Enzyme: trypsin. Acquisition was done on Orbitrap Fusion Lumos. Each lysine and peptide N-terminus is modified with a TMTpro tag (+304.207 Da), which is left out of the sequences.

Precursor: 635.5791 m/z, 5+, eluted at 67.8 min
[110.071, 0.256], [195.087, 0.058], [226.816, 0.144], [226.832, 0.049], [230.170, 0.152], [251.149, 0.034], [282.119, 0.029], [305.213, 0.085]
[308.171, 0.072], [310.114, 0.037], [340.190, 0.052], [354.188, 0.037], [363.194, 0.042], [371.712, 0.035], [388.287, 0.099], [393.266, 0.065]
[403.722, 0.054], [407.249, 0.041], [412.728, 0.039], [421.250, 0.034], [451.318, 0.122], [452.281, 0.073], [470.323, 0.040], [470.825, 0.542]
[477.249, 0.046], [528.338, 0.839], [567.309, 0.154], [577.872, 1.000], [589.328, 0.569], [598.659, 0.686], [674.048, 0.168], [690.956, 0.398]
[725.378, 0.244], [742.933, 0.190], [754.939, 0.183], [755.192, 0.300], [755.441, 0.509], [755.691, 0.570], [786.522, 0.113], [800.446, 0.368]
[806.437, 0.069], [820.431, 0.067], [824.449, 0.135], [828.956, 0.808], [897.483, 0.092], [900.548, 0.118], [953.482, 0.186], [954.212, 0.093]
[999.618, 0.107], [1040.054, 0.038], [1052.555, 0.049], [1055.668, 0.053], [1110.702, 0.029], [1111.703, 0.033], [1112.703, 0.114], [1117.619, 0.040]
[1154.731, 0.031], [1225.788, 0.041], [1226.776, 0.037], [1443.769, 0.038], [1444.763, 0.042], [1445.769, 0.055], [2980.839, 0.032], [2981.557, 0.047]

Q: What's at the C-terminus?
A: Lysine (K)

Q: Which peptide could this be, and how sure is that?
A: FDGTVEVKDGHLIVN(deam)GKK
Estimated confidence: confident

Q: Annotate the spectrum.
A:
110.071	immonium H
195.087	internal GH
251.149	internal HL
305.213	intact tag
308.171	internal GHL
310.114	internal DGH
451.318	y1
452.281	b1
470.825	y3++
528.338	y4++
567.309	b2
577.872	y5++
598.659	b11+++
674.048	b13+++
690.956	y7++
725.378	b4
742.933	b8++
800.446	b9++
806.437	b5-H2O
824.449	b5
828.956	b10++
897.483	b11++
953.482	b6
1052.555	b7
1055.668	y4
1117.619	b15++
1154.731	y5

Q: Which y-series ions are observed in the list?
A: y1, y3, y4, y5 and y7.

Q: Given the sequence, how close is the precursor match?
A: The calculated m/z is 635.5793, so the error is -0.3 ppm.

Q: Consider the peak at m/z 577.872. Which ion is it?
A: The m/z 577.872 peak is y5++, meaning the last 5 residues (VNGKK), charge 2+.

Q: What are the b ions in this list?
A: b1, b2, b4, b5, b6, b7, b8, b9, b10, b11, b13 and b15.